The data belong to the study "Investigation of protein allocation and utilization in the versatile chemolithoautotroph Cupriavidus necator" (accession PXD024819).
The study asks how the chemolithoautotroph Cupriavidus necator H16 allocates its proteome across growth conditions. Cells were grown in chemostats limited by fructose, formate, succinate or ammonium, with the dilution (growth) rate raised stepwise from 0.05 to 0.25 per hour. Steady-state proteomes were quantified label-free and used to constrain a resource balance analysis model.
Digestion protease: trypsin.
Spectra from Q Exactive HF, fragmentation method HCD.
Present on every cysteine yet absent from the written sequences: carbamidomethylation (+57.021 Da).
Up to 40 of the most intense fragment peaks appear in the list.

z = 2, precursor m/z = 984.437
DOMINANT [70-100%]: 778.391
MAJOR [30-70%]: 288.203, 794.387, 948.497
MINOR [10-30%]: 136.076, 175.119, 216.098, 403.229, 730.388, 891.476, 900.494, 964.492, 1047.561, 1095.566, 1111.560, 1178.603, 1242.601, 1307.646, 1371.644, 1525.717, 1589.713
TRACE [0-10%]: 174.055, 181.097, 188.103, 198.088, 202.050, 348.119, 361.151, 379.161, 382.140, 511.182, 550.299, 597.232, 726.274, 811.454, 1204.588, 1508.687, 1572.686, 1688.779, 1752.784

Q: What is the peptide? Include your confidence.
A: NTYW(+31.99)EM(+15.99)FGLPMFDLR
Reliability: high, 90%

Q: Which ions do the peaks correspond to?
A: 136.076 = immonium Y | 175.119 = y1 | 188.103 = a2 | 198.088 = b2-H2O | 216.098 = b2 | 288.203 = y2 | 348.119 = int. W(+31.99)E | 361.151 = b3-H2O | 379.161 = b3 | 382.140 = int. YW(+31.99) | 403.229 = y3 | 511.182 = int. YW(+31.99)E | 550.299 = y4 | 597.232 = b4 | 726.274 = b5 | 778.391 = y6 | 891.476 = y7 | 948.497 = y8 | 1095.566 = y9 | 1178.603 = y10-CH4SO | 1242.601 = y10 | 1307.646 = y11-CH4SO | 1371.644 = y11 | 1525.717 = y12-CH4SO | 1572.686 = y12-NH3 | 1589.713 = y12 | 1688.779 = y13-CH4SO | 1752.784 = y13